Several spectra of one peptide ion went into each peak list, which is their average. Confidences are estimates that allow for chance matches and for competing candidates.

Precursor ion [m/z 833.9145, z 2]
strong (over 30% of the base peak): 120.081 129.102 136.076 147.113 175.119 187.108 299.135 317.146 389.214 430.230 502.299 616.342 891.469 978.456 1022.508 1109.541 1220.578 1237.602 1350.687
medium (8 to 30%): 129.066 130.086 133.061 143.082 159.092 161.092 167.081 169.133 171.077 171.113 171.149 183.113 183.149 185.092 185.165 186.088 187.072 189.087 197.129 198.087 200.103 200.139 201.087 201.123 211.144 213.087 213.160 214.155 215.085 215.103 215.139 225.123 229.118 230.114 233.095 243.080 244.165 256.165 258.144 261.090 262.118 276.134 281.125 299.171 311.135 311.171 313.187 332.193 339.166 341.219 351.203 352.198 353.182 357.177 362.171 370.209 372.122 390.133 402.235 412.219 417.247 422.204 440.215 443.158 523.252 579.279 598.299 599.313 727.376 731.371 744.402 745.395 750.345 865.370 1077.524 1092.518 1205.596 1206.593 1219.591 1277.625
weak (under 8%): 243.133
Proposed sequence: TSQLQSMFQNLGGQK
Probability correct: 99%
Modified residues: none | Molecular formula: C70H115N21O24S | Intensity explained: 50% | Bonds covered: 12 of 14 | Organism: Escherichia coli | Order taken from the database: T1-S2, G13-Q14
Marked peaks:
147.113	y1
332.193	y3
389.214	y4
502.299	y5
616.342	y6
744.402	y7
891.469	y8
1022.508	y9
1109.541	y10
1237.602	y11
1350.687	y12
189.087	b2
317.146	b3
430.230	b4
129.102	y1-H2O
130.086	y1-NH3
258.144	y2-NH3
599.313	y6-NH3
727.376	y7-NH3
1092.518	y10-NH3
1219.591	y11-H2O
1220.578	y11-NH3
171.077	b2-H2O
299.135	b3-H2O
412.219	b4-H2O
161.092	a2
402.235	a4
171.113	LG internal
186.088	GQ internal
276.134	FQ internal
370.209	QLQ internal
120.081	F immonium
745.395	y7 M+1

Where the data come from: Sample species: Escherichia coli. Fragmentation mode: HCD.